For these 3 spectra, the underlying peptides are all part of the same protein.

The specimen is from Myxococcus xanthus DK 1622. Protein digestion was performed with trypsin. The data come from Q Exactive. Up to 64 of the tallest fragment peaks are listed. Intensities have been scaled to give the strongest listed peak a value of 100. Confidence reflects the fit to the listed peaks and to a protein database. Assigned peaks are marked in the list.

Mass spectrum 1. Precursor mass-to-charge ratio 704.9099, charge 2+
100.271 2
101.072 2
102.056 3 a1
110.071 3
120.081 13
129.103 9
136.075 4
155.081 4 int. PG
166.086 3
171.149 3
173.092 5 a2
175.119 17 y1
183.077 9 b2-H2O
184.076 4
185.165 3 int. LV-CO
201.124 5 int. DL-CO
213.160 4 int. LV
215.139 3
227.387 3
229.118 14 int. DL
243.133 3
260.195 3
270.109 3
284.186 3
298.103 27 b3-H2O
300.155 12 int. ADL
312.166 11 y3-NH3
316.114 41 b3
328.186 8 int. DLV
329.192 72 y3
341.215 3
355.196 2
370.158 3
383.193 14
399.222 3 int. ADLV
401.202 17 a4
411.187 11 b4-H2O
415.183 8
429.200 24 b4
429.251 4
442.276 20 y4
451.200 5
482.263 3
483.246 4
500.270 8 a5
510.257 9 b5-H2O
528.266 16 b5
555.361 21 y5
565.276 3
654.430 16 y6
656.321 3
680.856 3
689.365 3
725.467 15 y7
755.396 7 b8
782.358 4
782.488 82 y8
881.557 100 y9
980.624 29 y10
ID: EADLVVGAVLIPGR
Reliability: 99%

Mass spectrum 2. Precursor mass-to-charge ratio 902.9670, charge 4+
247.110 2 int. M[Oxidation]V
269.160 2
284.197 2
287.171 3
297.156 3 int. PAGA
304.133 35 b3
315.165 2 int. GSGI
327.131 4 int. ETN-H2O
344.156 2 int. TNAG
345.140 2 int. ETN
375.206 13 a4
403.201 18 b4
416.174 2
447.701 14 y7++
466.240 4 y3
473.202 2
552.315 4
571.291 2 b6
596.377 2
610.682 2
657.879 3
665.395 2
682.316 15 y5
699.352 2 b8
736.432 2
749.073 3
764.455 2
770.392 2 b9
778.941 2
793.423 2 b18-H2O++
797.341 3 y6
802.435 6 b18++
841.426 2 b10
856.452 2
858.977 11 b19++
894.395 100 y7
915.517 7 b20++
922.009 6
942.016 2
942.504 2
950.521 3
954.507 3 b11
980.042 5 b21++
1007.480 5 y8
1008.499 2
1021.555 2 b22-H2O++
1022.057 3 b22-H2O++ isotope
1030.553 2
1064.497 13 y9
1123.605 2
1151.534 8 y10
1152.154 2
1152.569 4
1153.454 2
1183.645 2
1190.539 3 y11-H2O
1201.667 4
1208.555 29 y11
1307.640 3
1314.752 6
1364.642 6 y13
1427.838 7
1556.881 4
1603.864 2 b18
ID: VGM[Oxidation]VPAGAAALIAAGHTVLIETNAGVGSGIPDSEYQR
Reliability: 99%

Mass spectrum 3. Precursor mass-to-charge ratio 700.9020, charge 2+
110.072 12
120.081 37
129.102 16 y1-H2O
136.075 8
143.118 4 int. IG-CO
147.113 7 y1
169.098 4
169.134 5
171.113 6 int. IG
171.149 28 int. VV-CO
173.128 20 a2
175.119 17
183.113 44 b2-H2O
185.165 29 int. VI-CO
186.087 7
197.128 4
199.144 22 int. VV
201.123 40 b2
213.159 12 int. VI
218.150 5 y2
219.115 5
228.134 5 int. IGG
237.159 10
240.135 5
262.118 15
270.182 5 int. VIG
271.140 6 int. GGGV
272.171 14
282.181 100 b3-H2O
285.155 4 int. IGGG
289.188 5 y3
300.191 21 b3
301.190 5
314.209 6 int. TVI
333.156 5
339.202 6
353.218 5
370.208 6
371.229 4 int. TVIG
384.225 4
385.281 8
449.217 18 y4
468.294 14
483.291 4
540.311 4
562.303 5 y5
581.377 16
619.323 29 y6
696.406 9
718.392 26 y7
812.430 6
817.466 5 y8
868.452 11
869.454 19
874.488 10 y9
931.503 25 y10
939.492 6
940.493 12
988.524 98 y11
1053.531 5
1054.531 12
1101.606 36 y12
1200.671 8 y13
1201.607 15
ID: VTVIGGGVVGLC[Carbamidomethyl]AAK
Reliability: 99%

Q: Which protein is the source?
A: Alanine dehydrogenase (ald, Q1D4V2).

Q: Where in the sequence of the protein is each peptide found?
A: VGMVPAGAAALIAAGHTVLIETNAGVGSGIPDSEYQR (16-52), VTVIGGGVVGLCAAK (172-186), EADLVVGAVLIPGR (232-245).

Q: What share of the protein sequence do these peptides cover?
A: The peptides include 66 of the 374 residues of the protein (18%).